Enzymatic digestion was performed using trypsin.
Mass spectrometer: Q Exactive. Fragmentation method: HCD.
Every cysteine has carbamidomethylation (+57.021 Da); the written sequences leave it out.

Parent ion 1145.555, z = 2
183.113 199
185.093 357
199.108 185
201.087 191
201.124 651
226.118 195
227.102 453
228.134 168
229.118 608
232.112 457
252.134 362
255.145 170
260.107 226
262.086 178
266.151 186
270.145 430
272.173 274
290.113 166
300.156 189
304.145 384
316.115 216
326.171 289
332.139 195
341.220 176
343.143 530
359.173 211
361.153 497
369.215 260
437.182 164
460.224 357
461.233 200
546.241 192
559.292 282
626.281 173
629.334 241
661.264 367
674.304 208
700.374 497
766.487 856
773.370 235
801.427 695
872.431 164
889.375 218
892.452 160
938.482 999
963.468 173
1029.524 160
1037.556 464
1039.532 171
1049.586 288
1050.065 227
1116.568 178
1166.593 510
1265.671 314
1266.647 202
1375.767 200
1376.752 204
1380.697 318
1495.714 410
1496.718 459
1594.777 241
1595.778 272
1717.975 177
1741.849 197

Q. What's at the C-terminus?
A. Arginine (R)

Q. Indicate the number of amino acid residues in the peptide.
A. 19 residues in total.

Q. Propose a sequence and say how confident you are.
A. QFSWFVDDVEVHTAQTQPR (0.99)

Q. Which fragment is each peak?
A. y2-NH3 255.15, y2 272.17, y5 629.33, y6 700.37, y7 801.43, y8 938.48, y9 1037.56, y10 1166.59, y11 1265.67, y12 1380.70, y13 1495.71, y13 isotope 1496.72, y14 1594.78, y14 isotope 1595.78, y15 1741.85

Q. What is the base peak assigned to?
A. What appears at m/z 938.482 is y8, namely the last 8 residues (HTAQTQPR), charge 1+.

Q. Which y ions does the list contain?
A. y2, y5, y6, y7, y8, y9, y10, y11, y12, y13, y14 and y15.

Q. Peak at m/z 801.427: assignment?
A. At m/z 801.427: y7, corresponding to the last 7 residues (TAQTQPR), charge 1+.